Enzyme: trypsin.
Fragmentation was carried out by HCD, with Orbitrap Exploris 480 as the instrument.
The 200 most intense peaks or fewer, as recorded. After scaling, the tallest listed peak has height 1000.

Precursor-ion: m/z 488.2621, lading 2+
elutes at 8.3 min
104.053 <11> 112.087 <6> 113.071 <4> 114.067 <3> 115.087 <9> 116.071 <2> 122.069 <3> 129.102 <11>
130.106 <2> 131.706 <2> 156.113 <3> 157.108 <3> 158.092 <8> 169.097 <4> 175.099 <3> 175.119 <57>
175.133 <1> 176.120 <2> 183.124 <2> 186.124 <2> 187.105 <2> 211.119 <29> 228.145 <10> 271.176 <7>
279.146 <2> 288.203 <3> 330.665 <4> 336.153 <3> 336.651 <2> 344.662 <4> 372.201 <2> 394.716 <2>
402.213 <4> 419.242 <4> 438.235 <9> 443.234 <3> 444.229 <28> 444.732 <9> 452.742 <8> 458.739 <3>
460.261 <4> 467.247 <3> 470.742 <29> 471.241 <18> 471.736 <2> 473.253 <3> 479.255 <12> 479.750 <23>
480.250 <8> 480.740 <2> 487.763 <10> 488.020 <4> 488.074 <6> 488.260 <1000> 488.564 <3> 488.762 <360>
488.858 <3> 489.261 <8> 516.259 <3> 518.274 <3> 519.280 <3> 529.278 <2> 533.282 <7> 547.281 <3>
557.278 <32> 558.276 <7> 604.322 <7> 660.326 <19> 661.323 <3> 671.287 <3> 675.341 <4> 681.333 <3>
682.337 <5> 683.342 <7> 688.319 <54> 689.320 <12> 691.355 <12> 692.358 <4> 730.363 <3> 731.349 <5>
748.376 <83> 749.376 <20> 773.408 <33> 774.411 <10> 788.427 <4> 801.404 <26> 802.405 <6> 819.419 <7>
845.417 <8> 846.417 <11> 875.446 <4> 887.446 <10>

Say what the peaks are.
175.119 -> y1, 288.203 -> y2, 419.242 -> y3, 533.282 -> y4, 604.322 -> y5, 691.355 -> y6, 748.376 -> y7, 452.742 -> y8²⁺, 228.145 -> b2, 372.201 -> b4, 443.234 -> b5, 557.278 -> b6, 279.146 -> b6²⁺, 688.319 -> b7, 344.662 -> b7²⁺, 801.404 -> b8, 157.108 -> y1-H2O, 158.092 -> y1-NH3, 271.176 -> y2-NH3, 402.213 -> y3-NH3, 516.259 -> y4-NH3, 730.363 -> y7-H2O, 731.349 -> y7-NH3, 887.446 -> y8-NH3, 444.229 -> y8-NH3²⁺, 211.119 -> b2-NH3, 671.287 -> b7-NH3, 336.153 -> b7-NH3²⁺, 660.326 -> a7, 773.408 -> a8, 479.255 -> p-H2O²⁺, 479.750 -> p-NH3²⁺, 488.260 -> p²⁺, 104.053 -> imm. M, 112.087 -> imm. R-NH3, 176.120 -> y1 13C, 336.651 -> b7-NH3²⁺ 13C, 444.732 -> y8-NH3²⁺ 13C, 480.250 -> p-NH3²⁺ 13C, 488.762 -> p²⁺ 13C, 489.261 -> p²⁺ 13C2, 661.323 -> a7 13C, 689.320 -> b7 13C, 692.358 -> y6 13C, 749.376 -> y7 13C, 774.411 -> a8 13C, 802.405 -> b8 13C

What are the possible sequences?
ARGSANMIR
Match confidence: secure
Also possible: nothing close